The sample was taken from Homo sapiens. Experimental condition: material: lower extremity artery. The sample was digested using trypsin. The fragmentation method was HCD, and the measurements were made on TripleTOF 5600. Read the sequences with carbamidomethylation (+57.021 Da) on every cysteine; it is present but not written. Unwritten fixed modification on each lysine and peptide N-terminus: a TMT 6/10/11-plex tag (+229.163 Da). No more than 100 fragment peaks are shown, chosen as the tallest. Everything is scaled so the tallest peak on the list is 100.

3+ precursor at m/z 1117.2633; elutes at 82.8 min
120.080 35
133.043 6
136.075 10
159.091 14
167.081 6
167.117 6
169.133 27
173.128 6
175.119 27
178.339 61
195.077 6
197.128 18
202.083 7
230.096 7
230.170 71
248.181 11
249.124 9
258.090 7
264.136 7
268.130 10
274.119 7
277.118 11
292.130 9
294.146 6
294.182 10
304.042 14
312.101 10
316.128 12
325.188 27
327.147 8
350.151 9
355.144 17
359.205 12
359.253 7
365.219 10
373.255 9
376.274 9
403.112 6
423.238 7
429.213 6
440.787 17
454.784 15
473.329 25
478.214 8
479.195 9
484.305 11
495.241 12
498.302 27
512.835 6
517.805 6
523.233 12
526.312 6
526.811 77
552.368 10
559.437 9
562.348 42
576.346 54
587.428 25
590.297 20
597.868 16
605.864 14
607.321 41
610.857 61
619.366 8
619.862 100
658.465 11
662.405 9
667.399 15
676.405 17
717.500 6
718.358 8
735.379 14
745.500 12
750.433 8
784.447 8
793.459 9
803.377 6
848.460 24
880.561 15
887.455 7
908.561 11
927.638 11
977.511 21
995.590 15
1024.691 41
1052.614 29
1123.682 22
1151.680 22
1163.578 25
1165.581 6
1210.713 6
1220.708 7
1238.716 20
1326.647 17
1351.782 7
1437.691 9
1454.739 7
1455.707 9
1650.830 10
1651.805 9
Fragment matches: [(175.119, "y1"), (423.238, "y3"), (607.321, "y5"), (735.379, "y6"), (848.460, "y7"), (977.511, "y8"), (1163.578, "y9"), (1326.647, "y10"), (1650.830, "y13"), (587.428, "b1"), (658.465, "b2"), (745.500, "b3"), (373.255, "b3 2+"), (908.561, "b4"), (454.784, "b4 2+"), (995.590, "b5"), (498.302, "b5 2+"), (1052.614, "b6"), (526.811, "b6 2+"), (1151.680, "b7"), (576.346, "b7 2+"), (1238.716, "b8"), (619.862, "b8 2+"), (1351.782, "b9"), (676.405, "b9 2+"), (793.459, "b11 2+"), (590.297, "y5-NH3"), (718.358, "y6-NH3"), (1437.691, "y11-NH3"), (517.805, "b6-H2O 2+"), (1220.708, "b8-H2O"), (610.857, "b8-H2O 2+"), (667.399, "b9-H2O 2+"), (784.447, "b11-H2O 2+"), (559.437, "a1"), (717.500, "a3"), (880.561, "a4"), (1123.682, "a7"), (1210.713, "a8"), (169.133, "internal PV-CO"), (197.128, "internal PV"), (202.083, "internal SN"), (249.124, "internal TF"), (264.136, "internal QY-CO"), (292.130, "internal QY"), (316.128, "internal WE"), (325.188, "internal PVQ"), (350.151, "internal YW"), (429.213, "internal WEI"), (479.195, "internal YWE"), (803.377, "internal PVQYWE"), (120.080, "imm. F"), (136.075, "imm. Y"), (159.091, "imm. W"), (230.170, "cleaved tag")]
Plausible peptides:
* KASYSGVSLFSNPVQYWEIQPSTFR (0.99)
Modified residues: only the fixed ones
Calculated monoisotopic mass: 3348.7549 Da
Mass error: +3.9 ppm
Cleavages seen: 19 of 24
Measured neutral mass: 3348.768 Da